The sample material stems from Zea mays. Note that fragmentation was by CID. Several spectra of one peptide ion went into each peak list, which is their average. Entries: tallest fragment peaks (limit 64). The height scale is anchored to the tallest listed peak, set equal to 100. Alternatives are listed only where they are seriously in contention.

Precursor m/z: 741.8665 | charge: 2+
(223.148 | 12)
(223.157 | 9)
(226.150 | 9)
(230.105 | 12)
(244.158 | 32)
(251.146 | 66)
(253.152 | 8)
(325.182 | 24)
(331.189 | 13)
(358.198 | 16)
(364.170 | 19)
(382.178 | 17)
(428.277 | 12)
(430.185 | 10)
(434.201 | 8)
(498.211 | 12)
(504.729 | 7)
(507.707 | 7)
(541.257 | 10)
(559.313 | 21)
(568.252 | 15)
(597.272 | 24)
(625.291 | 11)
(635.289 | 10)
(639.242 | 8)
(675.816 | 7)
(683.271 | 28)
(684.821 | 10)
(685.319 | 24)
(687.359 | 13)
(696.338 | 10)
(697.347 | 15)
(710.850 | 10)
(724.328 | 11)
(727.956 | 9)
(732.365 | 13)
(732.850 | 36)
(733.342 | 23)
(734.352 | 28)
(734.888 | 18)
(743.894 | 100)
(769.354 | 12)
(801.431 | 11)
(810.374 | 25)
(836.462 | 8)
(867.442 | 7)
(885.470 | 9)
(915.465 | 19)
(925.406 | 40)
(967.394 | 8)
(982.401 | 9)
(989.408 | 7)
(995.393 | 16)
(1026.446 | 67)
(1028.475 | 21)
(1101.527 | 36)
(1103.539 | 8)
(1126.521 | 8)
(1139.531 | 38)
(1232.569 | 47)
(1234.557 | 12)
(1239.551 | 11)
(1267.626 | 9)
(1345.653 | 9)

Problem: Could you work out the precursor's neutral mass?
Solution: Applying (m/z − 1.00728) × 2 yields 1481.718 Da.

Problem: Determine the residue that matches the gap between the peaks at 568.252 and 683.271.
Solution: Gap of 115.019 observed, consistent with residue mass 115.027 for aspartate (D).

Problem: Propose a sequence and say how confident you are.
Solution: HLMGEDLESLNPK (0.99)

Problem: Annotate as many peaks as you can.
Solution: 244.158: y(2) +PK, 358.198: y(3) +N, 687.359: y(6) +ESL, 915.465: y(8) +DL, 1101.527: y(10) +GE, 1232.569: y(11) +M, 1345.653: y(12) +L, 251.146: b(2) +HL, 382.178: b(3) +M, 568.252: b(5) +GE, 683.271: b(6) +D, 925.406: b(8) +LE, 1239.551: b(11) +SLN, 226.150: y(2)-H2O, 364.170: b(3)-H2O, 223.157: a(2), 732.850: parent-H2O++, 733.342: parent-NH3++, 325.182: LNP internal

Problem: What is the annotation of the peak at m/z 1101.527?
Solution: The ion observed at m/z 1101.527 is y(10). It represents the last 10 residues (GEDLESLNPK), charge 1+.